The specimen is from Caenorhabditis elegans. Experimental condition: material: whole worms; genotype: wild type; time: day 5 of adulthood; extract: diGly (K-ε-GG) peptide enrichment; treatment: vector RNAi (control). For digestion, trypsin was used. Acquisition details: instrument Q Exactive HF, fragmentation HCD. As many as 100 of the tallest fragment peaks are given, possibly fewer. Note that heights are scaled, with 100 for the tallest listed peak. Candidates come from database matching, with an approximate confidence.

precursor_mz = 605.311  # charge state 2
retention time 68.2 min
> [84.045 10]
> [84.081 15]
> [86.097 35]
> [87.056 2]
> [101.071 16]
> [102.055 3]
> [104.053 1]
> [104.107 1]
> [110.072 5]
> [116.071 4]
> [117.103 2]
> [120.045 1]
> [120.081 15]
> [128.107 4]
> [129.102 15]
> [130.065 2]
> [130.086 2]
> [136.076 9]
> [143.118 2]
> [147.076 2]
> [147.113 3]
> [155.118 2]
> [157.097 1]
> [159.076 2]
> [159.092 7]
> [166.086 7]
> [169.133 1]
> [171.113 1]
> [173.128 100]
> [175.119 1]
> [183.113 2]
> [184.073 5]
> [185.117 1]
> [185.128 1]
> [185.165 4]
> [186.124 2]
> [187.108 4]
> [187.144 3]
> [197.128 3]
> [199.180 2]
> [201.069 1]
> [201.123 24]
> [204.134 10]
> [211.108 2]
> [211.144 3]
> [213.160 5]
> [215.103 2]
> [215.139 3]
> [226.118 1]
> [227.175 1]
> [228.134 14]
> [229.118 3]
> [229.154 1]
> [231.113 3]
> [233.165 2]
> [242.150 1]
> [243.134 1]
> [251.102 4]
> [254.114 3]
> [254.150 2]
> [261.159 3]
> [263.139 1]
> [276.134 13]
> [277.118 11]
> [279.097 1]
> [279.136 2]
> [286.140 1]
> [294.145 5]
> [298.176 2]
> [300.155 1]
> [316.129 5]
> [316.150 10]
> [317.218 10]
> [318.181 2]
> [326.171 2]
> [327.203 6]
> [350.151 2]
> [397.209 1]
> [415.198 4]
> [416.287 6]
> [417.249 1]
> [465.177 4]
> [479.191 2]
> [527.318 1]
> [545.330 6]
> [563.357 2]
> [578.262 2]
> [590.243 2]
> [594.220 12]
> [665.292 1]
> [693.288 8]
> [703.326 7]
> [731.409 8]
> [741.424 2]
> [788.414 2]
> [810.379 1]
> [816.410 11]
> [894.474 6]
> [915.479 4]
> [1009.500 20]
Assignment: TVDYWEVIGK (99%)
Modified residues: none; Bond coverage: 8 of 9; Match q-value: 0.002; Peptide ends: one end was not made by the enzyme; Residues the ladder does not order: T1-V2
Interpreted peaks: 84.045 (immonium E-H2O), 84.081 (immonium K-NH3), 86.097 (immonium L/I), 102.055 (immonium E), 129.102 (y(1)-H2O), 130.086 (y(1)-NH3), 136.076 (immonium Y), 143.118 (IG-CO internal), 147.113 (y(1)), 159.092 (immonium W), 171.113 (IG internal), 173.128 (a(2)), 183.113 (b(2)-H2O), 185.165 (VI-CO internal), 186.124 (y(2)-H2O), 187.108 (y(2)-NH3), 201.123 (b(2)), 204.134 (y(2)), 211.108 (EV-H2O internal), 213.160 (VI internal), 215.103 (VD internal), 229.118 (EV internal), 251.102 (DY-CO internal), 279.097 (DY internal), 316.129 (WE internal), 316.150 (b(3)), 317.218 (y(3)), 350.151 (YW internal), 415.198 (WEV internal), 416.287 (y(4)), 465.177 (DYW internal), 479.191 (YWE internal), 527.318 (y(5)-H2O), 545.330 (y(5)), 578.262 (YWEV internal), 594.220 (DYWE internal), 665.292 (b(5)), 731.409 (y(6)), 894.474 (y(7)), 1009.500 (y(8))